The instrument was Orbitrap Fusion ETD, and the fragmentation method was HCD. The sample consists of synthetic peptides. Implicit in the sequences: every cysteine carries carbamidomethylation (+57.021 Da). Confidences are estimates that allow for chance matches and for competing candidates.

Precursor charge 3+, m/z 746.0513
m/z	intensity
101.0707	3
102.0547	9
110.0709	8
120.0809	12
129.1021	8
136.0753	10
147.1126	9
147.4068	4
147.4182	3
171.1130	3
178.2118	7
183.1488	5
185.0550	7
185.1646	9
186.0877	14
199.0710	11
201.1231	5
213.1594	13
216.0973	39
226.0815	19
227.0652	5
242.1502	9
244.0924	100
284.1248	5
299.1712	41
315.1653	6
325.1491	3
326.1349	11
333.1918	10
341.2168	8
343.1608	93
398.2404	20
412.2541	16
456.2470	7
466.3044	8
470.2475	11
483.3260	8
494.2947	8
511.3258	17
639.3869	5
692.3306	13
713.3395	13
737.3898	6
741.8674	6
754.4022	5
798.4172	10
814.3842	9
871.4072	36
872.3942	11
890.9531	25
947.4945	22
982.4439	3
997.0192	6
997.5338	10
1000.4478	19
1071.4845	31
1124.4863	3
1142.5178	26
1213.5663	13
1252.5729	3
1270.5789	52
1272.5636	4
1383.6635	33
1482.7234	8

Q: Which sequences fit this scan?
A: {"NEVIGQLVLGAAAEGTGGEHWK": 0.99}

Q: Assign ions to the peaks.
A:
ion	m/z
y1	147.1126
y2	333.1918
y3	470.2475
y6	713.3395
y7	814.3842
y8	871.4072
y9	1000.4478
y10	1071.4845
y11	1142.5178
y12	1213.5663
y13	1270.5789
y14	1383.6635
y14^2	692.3306
y15	1482.7234
y15^2	741.8674
y16^2	798.4172
y18^2	890.9531
y19^2	947.4945
y20^2	997.0192
b2	244.0924
b3	343.1608
b4	456.2470
b7	754.4022
y1-H2O	129.1021
y9-H2O	982.4439
y13-H2O	1252.5729
b2-H2O	226.0815
b2-NH3	227.0652
b3-H2O	325.1491
b3-NH3	326.1349
b7-NH3	737.3898
a2	216.0973
a3	315.1653
int. IG	171.1130
int. VI-CO	185.1646
int. GQ	186.0877
int. VI	213.1594
int. QL	242.1502
int. IGQ	299.1712
int. QLV	341.2168
int. VIGQ	398.2404
int. IGQL	412.2541
imm Q	101.0707
imm E	102.0547
imm H	110.0709
y20^2+i	997.5338

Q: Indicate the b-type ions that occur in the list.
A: b2, b3, b4 and b7.